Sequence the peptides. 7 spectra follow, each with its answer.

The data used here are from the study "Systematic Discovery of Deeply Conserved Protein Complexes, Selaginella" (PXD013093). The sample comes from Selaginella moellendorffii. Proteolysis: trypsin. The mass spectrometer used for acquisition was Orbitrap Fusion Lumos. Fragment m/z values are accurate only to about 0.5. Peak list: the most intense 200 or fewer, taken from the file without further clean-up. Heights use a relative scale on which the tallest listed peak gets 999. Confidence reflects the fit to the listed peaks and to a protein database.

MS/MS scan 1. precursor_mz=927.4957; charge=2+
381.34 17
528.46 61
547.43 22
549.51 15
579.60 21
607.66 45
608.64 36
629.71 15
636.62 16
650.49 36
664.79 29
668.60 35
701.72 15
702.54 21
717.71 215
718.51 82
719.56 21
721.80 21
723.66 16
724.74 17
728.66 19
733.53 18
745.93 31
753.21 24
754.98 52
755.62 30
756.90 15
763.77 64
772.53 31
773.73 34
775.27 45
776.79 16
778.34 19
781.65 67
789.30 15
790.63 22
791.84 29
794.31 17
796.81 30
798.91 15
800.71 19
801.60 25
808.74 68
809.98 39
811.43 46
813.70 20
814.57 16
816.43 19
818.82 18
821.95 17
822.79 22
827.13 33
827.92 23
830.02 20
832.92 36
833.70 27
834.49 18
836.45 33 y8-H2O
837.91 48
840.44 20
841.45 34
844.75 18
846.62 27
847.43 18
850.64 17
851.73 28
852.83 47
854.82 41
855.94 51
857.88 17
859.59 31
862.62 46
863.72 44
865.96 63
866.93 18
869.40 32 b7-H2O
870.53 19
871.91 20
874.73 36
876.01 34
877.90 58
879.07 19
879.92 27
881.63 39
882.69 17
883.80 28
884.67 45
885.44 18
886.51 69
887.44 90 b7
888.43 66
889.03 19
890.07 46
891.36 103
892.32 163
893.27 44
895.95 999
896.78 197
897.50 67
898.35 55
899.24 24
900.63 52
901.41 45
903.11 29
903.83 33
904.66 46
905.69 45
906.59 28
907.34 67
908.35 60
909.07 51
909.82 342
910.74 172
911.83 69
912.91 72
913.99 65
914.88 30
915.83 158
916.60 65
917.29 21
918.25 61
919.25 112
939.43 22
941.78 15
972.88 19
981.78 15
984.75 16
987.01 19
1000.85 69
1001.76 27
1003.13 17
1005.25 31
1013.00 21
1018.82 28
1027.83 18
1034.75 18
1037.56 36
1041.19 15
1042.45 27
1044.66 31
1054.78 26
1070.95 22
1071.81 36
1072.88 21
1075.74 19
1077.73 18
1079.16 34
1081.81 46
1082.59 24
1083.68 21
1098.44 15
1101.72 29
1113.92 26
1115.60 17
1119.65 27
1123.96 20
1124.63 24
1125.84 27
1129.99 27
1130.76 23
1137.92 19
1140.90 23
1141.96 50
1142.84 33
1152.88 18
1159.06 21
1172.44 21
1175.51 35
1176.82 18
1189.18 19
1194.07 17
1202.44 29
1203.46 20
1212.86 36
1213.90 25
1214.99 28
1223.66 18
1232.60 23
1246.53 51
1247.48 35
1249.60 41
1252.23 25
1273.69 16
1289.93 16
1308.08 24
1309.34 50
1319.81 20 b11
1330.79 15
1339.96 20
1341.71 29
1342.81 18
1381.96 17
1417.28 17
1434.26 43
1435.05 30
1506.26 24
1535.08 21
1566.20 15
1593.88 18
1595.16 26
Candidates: {"FRQDLINIAM[+15.9949]TTLSSK": "fairly high"}

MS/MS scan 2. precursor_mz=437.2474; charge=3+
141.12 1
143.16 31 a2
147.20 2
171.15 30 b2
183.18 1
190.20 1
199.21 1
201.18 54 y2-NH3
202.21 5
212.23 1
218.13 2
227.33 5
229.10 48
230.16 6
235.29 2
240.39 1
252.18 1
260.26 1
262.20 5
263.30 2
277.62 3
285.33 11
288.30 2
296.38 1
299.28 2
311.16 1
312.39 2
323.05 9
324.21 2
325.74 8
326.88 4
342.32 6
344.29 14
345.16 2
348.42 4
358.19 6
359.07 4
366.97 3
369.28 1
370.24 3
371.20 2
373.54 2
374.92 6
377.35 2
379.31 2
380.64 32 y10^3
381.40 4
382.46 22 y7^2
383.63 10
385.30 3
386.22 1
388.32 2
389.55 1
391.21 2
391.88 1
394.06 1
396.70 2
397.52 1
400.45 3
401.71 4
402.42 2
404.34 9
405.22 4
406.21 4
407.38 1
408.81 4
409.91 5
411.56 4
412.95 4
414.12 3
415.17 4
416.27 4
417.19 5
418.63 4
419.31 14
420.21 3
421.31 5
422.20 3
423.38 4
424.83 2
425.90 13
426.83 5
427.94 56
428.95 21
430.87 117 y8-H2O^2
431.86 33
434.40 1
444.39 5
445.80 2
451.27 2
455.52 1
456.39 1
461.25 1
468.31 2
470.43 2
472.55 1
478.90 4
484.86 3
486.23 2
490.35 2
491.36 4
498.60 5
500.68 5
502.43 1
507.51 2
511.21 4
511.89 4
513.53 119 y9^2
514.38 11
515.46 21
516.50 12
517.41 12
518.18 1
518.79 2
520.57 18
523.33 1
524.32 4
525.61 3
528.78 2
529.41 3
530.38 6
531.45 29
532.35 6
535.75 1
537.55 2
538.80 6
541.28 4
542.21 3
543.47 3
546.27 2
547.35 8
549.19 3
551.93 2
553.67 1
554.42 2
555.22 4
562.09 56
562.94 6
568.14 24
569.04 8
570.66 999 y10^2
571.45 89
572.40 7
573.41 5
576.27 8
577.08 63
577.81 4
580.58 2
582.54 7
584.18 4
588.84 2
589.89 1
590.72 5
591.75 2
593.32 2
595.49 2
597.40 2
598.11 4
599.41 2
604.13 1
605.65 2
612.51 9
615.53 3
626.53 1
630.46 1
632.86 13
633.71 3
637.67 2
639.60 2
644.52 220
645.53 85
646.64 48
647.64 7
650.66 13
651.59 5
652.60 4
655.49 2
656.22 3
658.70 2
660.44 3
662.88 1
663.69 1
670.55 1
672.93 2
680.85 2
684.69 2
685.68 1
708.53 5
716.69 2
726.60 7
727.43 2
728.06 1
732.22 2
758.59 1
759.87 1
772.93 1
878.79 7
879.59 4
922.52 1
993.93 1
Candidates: {"GINFDLPHVVAK": "fairly high"}

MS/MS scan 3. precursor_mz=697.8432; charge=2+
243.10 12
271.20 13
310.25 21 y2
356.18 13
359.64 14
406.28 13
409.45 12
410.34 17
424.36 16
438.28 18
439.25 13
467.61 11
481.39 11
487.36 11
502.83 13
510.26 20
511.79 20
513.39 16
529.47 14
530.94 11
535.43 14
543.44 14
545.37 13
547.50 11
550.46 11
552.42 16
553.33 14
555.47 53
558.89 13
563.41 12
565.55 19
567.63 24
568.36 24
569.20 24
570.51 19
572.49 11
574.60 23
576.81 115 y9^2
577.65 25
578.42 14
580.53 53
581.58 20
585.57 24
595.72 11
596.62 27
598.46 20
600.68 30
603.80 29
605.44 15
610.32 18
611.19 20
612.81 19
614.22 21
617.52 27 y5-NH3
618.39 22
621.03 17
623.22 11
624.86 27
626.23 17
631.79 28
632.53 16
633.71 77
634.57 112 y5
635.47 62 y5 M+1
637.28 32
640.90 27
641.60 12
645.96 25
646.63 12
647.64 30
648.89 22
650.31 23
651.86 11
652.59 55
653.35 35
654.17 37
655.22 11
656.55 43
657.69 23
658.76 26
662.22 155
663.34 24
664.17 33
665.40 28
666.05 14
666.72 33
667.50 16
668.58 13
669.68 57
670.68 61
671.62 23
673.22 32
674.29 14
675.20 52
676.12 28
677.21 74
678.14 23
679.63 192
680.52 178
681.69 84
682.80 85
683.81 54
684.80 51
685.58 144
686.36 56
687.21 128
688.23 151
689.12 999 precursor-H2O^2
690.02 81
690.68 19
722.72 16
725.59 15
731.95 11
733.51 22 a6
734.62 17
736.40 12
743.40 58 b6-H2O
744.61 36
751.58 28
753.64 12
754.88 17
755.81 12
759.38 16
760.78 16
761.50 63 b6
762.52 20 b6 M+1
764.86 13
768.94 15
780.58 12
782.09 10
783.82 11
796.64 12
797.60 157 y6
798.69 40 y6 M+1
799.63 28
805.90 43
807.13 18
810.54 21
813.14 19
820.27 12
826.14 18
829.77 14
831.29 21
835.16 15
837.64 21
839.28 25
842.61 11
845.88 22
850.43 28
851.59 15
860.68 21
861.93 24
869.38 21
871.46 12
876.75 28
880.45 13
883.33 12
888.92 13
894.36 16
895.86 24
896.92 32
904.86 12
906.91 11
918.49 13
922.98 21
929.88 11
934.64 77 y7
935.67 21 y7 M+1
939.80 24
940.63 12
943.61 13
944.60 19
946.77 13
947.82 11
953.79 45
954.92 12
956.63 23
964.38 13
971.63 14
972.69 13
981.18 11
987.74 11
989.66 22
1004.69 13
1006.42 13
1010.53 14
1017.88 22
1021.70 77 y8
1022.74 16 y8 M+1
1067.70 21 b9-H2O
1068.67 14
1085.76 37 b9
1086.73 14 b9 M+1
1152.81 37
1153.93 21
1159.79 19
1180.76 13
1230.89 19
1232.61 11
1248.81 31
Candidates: {"EIMSHYPLNYK": "high"}

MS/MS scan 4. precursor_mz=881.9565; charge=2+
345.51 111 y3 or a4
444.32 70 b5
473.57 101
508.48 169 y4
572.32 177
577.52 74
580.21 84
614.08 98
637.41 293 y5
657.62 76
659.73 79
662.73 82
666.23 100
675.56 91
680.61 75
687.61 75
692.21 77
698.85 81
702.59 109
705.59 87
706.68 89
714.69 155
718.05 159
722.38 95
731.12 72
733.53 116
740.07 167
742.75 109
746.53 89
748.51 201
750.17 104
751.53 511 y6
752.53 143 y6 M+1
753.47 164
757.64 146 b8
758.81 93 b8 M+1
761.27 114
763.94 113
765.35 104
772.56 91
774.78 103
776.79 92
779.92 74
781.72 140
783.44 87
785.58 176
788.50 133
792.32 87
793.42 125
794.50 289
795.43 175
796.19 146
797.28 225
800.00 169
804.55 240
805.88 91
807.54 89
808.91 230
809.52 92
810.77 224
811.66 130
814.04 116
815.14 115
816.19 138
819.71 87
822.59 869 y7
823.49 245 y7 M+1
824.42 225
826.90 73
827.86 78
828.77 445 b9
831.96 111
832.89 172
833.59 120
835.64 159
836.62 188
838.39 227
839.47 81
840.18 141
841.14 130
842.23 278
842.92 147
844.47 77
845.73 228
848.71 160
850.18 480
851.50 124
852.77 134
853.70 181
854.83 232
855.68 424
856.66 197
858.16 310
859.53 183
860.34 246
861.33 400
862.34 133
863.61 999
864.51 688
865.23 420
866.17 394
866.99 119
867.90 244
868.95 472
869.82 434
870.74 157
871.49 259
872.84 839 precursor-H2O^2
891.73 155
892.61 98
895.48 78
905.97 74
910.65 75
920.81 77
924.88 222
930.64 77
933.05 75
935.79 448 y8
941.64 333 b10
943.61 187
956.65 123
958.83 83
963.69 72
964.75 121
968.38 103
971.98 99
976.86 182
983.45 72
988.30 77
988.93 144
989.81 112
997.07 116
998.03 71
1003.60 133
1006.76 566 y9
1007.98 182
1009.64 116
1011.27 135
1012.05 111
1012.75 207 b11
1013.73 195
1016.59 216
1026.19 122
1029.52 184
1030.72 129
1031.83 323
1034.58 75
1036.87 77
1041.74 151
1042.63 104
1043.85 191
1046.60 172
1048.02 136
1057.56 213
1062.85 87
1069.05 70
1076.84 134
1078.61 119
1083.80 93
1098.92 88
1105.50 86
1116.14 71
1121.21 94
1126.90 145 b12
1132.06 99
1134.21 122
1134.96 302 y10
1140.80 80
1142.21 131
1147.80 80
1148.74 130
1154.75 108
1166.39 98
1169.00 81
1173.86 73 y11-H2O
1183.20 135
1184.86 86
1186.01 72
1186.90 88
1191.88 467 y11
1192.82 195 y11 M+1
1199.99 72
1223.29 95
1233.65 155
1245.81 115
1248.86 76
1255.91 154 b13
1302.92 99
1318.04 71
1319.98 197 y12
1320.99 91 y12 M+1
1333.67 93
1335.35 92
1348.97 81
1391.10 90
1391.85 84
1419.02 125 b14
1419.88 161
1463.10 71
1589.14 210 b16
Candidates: {"AVTTAQGQALANEYGIR": "high"}

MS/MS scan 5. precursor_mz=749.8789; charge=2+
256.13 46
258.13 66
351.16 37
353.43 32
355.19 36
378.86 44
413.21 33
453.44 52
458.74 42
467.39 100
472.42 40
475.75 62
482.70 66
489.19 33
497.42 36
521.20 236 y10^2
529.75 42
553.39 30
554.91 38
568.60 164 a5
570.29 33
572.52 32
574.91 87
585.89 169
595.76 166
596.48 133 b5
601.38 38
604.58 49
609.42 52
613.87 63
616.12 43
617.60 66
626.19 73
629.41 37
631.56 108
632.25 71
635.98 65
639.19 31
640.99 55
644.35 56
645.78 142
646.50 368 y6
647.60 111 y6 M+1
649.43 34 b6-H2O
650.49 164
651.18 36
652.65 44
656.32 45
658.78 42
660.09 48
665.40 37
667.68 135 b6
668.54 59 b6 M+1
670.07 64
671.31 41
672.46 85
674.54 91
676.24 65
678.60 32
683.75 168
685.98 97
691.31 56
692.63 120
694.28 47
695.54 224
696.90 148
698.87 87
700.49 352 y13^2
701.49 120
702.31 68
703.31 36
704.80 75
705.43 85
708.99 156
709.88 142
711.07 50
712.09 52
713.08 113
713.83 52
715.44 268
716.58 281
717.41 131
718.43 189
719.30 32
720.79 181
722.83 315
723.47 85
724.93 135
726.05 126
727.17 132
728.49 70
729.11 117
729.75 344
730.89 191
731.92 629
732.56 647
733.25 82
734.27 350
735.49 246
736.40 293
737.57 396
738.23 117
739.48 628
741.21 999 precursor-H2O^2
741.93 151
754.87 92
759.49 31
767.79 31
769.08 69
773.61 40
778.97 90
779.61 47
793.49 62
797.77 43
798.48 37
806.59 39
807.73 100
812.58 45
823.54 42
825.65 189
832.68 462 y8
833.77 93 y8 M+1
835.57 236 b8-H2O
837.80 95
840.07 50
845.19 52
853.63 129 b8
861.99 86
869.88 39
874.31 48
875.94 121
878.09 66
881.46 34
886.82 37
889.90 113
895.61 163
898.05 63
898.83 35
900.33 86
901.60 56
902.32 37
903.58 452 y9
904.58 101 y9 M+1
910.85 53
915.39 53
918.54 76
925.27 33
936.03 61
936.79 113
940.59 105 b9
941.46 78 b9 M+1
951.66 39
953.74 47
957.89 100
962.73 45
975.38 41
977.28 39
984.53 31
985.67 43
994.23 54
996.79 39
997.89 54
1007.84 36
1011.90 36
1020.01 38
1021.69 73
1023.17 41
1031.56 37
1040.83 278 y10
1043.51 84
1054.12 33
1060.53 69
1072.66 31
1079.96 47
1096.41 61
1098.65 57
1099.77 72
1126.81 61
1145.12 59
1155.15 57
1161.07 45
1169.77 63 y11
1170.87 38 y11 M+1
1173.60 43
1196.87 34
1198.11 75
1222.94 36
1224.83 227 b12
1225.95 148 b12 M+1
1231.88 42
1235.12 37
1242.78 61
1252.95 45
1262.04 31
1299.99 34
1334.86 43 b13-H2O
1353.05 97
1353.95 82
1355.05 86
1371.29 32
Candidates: {"VTEEHASVSANVQK": "high"}

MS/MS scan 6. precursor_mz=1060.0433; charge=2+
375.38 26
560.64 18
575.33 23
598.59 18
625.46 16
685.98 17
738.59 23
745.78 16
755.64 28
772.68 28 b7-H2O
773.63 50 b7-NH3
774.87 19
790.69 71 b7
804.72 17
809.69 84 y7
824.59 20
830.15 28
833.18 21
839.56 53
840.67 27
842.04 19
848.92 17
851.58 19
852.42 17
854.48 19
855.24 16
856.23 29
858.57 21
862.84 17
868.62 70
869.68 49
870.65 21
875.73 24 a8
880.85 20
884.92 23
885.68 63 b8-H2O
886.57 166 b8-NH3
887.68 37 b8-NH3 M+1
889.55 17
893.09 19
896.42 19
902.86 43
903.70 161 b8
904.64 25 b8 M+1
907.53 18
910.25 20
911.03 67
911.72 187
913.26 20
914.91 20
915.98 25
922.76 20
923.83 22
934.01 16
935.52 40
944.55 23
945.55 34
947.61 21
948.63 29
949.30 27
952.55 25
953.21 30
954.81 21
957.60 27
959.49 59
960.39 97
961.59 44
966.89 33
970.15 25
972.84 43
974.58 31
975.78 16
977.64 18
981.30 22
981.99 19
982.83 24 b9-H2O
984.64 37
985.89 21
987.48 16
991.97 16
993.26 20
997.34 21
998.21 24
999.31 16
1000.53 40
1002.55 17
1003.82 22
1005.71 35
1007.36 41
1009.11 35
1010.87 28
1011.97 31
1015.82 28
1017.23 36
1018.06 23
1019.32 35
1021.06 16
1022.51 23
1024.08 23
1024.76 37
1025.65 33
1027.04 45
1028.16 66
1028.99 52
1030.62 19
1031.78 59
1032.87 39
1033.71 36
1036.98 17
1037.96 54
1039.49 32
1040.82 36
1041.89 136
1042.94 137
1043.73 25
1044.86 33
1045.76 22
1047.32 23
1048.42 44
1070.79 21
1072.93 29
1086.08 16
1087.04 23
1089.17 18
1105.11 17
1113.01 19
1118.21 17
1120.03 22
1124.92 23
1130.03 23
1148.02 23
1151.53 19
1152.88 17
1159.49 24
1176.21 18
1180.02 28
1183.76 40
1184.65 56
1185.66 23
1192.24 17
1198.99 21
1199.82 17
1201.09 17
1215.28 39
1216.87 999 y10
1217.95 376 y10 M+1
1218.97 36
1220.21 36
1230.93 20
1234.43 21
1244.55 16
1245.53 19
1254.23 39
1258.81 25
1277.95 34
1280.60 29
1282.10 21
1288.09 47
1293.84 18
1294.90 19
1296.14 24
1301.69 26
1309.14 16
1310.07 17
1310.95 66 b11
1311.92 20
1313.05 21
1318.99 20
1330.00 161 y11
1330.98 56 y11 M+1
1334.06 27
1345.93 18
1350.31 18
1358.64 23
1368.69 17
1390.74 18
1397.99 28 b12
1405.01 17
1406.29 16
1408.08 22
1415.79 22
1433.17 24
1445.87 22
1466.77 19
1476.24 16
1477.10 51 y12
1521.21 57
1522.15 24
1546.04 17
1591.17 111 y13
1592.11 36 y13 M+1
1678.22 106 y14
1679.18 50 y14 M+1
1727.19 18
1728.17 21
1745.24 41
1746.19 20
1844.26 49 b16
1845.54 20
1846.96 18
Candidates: {"ITNLSNM[+15.9949]IPFYSFTVVEK": "high"}

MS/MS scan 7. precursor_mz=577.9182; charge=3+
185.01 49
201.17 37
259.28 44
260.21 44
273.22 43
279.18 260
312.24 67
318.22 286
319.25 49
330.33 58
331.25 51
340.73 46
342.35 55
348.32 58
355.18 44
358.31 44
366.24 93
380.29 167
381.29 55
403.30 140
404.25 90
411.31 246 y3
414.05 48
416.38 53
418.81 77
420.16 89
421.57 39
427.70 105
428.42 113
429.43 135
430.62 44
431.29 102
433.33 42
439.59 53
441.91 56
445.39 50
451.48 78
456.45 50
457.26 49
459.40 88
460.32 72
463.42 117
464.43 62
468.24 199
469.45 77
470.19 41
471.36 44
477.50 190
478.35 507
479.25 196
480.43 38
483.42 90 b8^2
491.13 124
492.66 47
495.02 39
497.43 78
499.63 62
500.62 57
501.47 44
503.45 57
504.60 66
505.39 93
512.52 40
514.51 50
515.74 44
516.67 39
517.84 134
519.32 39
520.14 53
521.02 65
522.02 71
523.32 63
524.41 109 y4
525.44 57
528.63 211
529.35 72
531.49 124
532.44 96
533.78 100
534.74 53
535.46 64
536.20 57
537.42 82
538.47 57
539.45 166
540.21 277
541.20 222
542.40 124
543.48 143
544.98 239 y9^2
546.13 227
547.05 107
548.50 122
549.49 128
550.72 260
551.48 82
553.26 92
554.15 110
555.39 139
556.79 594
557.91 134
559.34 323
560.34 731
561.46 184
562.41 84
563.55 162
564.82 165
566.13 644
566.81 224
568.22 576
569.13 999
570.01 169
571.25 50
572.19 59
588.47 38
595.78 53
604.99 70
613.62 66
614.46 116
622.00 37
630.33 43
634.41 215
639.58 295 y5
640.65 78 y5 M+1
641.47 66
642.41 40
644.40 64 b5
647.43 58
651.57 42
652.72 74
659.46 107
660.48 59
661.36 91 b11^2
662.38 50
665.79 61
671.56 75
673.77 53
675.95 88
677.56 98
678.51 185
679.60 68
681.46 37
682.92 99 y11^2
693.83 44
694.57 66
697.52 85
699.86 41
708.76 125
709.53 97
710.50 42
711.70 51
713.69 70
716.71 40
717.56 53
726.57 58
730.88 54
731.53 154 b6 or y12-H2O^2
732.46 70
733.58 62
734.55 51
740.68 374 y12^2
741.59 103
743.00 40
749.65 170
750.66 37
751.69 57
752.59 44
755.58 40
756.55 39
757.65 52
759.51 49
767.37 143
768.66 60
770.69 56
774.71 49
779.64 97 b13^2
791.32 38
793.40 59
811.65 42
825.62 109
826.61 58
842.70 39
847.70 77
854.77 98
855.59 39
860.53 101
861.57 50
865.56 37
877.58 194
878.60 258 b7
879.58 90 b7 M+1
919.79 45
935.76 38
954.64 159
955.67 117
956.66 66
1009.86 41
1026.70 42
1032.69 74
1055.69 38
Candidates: {"DHDM[+15.9949]ESFSQDIVHR": "fairly high"}